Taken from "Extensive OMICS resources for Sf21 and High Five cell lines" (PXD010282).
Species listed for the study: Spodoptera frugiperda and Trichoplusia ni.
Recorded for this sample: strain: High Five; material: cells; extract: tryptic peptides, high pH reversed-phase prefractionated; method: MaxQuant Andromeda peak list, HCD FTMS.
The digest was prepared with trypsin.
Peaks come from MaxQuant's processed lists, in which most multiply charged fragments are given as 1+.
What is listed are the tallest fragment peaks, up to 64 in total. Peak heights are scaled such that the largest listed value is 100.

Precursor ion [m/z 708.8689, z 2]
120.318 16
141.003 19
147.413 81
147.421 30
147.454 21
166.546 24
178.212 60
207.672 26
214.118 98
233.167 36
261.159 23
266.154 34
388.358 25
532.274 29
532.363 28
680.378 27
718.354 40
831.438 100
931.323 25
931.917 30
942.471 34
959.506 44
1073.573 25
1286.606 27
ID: VNMLQLWEQQK [very strong, 99%]
Calculated monoisotopic mass: 1415.7231 Da | Backbone bonds with an ion: 5 of 10 | Protein: Histone deacetylase (LOC118269201, A0A9R0F0S6) | Position in protein: 113-123 | Species: Spodoptera frugiperda | Measured neutral mass: 1415.723 Da | Order not fixed by the main ion series: V1-N2, M3-L4, E8-K11
Fragment matches: 214.118 b2; 532.274 y4; 718.354 y5; 831.438 y6; 942.471 y7-NH3; 959.506 y7